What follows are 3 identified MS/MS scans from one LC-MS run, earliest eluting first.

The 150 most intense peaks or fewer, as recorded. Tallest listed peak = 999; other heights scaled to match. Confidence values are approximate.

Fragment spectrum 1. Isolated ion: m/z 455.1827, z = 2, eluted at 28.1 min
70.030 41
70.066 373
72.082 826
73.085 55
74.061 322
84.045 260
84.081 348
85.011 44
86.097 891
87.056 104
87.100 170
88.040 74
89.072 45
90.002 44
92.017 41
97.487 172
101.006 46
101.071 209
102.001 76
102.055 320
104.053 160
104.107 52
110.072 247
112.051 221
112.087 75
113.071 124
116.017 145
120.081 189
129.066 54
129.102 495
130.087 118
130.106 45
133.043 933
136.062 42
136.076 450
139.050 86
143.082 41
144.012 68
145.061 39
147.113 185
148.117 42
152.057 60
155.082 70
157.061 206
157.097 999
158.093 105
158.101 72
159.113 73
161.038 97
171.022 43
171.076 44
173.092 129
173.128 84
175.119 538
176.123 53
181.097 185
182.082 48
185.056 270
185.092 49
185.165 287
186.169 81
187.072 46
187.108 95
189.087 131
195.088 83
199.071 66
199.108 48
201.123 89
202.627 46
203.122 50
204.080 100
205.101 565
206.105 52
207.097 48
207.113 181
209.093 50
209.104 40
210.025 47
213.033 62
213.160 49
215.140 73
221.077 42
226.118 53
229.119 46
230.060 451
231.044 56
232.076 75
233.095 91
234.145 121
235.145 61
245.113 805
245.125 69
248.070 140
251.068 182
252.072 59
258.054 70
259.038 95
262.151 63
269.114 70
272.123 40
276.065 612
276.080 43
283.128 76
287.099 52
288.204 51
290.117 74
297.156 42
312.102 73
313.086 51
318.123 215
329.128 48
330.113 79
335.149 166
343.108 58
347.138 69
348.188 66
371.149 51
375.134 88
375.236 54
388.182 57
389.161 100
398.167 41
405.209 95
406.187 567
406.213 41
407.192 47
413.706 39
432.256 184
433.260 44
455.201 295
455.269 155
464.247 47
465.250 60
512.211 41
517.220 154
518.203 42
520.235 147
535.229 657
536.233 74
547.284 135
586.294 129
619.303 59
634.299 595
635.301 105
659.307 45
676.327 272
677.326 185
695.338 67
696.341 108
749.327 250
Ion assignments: 72.082 imm V, 73.085 imm V iso1, 84.045 imm E-H2O, 88.040 imm D, 102.055 imm E, 112.087 imm R-NH3, 133.043 a1, 158.093 y1-NH3, 175.119 y1, 176.123 y1 iso1, 248.070 a2, 258.054 b2-H2O, 276.065 b2, 318.123 y2-NH3, 335.149 y2, 347.138 a3, 375.134 b3, 389.161 y3-NH3, 406.187 y3, 407.192 y3 iso1, 517.220 y4-H2O, 518.203 y4-NH3, 535.229 y4, 536.233 y4 iso1, 634.299 y5, 635.301 y5 iso1, 749.327 y6
Call: C[Carbamidomethyl]DVEAC[Carbamidomethyl]R
Match confidence: 99%

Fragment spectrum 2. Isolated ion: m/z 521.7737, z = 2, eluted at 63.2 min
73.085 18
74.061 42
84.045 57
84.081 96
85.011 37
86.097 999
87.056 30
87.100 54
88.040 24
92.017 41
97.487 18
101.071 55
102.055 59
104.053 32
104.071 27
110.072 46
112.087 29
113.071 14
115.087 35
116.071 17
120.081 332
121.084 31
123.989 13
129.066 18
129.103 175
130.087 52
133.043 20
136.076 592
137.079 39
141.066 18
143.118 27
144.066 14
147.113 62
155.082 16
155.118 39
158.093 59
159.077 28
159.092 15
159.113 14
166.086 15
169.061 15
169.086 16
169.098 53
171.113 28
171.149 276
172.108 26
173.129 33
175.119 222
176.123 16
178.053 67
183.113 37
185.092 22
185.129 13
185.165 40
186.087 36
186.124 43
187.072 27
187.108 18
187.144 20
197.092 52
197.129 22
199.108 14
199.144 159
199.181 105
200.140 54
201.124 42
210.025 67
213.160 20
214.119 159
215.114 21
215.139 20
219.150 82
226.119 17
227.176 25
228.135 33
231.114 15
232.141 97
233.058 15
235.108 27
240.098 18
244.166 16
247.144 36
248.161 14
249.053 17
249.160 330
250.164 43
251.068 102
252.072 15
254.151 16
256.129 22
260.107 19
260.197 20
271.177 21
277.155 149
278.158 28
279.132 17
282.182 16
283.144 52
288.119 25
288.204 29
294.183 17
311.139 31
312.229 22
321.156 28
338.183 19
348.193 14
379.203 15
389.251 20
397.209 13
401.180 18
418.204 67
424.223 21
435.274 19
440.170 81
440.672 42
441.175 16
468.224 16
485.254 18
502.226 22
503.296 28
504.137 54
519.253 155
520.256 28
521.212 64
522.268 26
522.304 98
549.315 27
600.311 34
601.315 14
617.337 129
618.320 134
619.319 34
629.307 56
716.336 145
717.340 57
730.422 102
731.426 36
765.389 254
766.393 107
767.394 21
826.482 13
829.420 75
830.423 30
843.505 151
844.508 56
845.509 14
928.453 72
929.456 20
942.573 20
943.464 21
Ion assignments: 74.061 imm T, 84.045 imm E-H2O, 86.097 imm L/I, 87.100 imm L/I iso1, 102.055 imm E, 112.087 imm R-NH3, 120.081 imm F, 121.084 imm F iso1, 136.076 imm Y, 137.079 imm Y iso1, 141.066 internal TG-H2O, 158.093 y1-NH3, 159.077 internal TG, 169.061 internal GE-H2O, 173.129 internal VT-CO, 175.119 y1, 176.123 y1 iso1, 183.113 internal VT-H2O, 187.072 internal GE, 201.124 internal VT, 215.114 y2-NH3, 219.150 internal FV-CO, 232.141 y2, 247.144 internal FV, 249.160 a2, 250.164 a2 iso1, 277.155 b2, 278.158 b2 iso1, 283.144 internal YF-CO, 288.119 internal TGE, 311.139 internal YF, 348.193 internal FVT, 401.180 y4-NH3, 418.204 y4, 424.223 b3, 502.226 y5-NH3, 519.253 y5, 520.256 y5 iso1, 600.311 y6-H2O, 601.315 y6-H2O iso1, 618.320 y6, 619.319 y6 iso1, 765.389 y7, 766.393 y7 iso1, 767.394 y7 iso2, 928.453 y8, 929.456 y8 iso1
Call: IYFVTGEGR isolated at M+1
Match confidence: 99%

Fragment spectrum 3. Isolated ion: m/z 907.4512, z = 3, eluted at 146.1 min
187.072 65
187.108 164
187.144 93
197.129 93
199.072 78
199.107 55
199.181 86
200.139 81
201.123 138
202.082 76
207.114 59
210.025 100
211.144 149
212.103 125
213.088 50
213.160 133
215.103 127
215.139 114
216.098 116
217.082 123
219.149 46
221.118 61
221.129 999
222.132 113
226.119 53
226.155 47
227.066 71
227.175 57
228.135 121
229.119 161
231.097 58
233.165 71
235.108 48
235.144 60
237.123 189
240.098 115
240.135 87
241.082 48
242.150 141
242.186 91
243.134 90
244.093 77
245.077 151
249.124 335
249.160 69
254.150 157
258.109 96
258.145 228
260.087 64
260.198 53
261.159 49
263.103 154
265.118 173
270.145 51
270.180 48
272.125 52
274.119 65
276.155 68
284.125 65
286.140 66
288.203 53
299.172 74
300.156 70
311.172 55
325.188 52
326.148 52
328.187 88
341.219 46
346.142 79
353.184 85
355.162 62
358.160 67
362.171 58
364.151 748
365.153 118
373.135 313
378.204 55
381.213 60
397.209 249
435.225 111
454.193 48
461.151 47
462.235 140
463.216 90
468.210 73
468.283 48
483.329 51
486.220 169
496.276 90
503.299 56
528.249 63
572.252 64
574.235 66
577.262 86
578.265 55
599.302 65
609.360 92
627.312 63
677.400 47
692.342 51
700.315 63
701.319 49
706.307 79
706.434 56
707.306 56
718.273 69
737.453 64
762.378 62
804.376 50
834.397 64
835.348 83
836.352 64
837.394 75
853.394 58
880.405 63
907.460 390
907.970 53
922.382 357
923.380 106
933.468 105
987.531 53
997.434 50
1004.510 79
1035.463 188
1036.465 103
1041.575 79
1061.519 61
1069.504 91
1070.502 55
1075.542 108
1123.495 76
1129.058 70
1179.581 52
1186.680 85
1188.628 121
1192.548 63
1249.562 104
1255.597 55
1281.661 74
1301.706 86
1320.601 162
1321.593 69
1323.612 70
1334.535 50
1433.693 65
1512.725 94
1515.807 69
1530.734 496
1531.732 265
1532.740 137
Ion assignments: 221.129 a2, 222.132 a2 iso1, 249.124 b2, 258.145 y2-H2O, 276.155 y2, 286.140 internal ADV, 300.156 internal LAD, 328.187 internal DVL, 346.142 b3-H2O, 358.160 internal LDE, 362.171 internal FDV, 364.151 b3, 365.153 b3 iso1, 373.135 internal DEQ, 397.209 internal PLAD, 435.225 a4, 461.151 internal SEED, 462.235 y3, 463.216 b4, 486.220 internal LDEQ, 496.276 internal PLADV, 577.262 y4, 578.265 y4 iso1, 609.360 internal PLADVL, 706.307 y5, 707.306 y5 iso1, 835.348 y6, 836.352 y6 iso1, 922.382 y7, 923.380 y7 iso1, 1035.463 y8, 1036.465 y8 iso1, 1061.519 b9, 1129.058 y19 2+, 1249.562 y10, 1320.601 y11, 1433.693 y12, 1512.725 y13-H2O, 1530.734 y13, 1531.732 y13 iso1, 1532.740 y13 iso2
Call: TFDVLDEQLKPLADVLSEEDWEK isolated at M+1
Match confidence: 99%

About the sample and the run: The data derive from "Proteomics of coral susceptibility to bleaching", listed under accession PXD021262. The sample: organism: Montipora capitata; material: coral tissue and skeletal matrix. The sample was digested using trypsin. Instrument = Q Exactive; fragmentation = HCD.